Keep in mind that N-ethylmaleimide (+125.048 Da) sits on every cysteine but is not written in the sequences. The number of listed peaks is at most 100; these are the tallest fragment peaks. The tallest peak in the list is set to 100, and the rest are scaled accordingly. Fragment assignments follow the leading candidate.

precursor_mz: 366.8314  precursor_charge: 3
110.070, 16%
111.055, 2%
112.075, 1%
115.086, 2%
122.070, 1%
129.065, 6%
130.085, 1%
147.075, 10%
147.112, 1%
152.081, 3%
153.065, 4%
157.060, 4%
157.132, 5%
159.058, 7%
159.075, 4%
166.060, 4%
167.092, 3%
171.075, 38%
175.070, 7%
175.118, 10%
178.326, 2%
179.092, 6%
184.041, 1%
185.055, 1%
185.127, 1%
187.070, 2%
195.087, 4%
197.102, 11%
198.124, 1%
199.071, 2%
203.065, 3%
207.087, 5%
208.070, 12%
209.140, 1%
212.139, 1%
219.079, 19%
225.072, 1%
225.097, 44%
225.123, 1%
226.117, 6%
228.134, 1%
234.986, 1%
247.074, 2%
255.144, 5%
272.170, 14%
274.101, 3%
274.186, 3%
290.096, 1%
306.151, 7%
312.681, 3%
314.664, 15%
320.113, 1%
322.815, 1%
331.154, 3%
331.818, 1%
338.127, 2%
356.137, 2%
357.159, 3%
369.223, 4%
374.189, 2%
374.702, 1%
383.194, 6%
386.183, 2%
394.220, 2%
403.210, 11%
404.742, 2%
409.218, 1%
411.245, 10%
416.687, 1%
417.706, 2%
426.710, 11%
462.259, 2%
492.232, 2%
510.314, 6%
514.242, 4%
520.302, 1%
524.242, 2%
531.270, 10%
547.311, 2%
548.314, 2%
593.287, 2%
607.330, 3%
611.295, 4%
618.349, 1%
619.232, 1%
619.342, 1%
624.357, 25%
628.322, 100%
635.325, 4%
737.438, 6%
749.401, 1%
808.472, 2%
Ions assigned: 175.118 y1 +R, 272.170 y2 +P, 403.210 y3 +M, 531.270 y4 +Q, 628.322 y5 +P, 314.664 y5²⁺, 383.194 y6²⁺ +H, 426.710 y7²⁺ +S, 492.232 y8²⁺ +M, 247.074 b2 +DM, 255.144 y2-NH3, 386.183 y3-NH3, 514.242 y4-NH3, 611.295 y5-NH3, 306.151 y5-NH3²⁺, 417.706 y7-H2O²⁺, 219.079 a2, 197.102 internal SH-CO, 198.124 internal PQ-CO, 207.087 internal SH-H2O, 225.097 internal SH, 226.117 internal PQ, 338.127 internal MSH-H2O, 356.137 internal MSH, 357.159 internal PQM, 110.070 immonium H
Sequence: DMSHPQMPR - 99%
Modified residues: none
Molecular formula: C44H71N15O14S2
Error: -2.1 ppm
Explained intensity: 56%
Backbone bonds with an ion: 8 of 8
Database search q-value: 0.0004
Observed mass: 1097.472 Da
Another precursor seems to contribute: SSDAINVHVR/3 at m/z 366.53, with 175.070 b2, 274.186 y2, 290.096 b3, 411.245 y3, 510.314 y4, 624.357 y5, 737.438 y6, 808.472 y7

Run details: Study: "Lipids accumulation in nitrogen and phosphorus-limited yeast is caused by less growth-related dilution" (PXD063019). Organisms in this study: Yarrowia lipolytica and Rhodotorula toruloides. Experimental condition: strain: IFO0880; material: cells; method: label-free data-dependent acquisition, Orbitrap Fusion Lumos. Proteins were proteolysed with trypsin. Peptide fragmentation: HCD.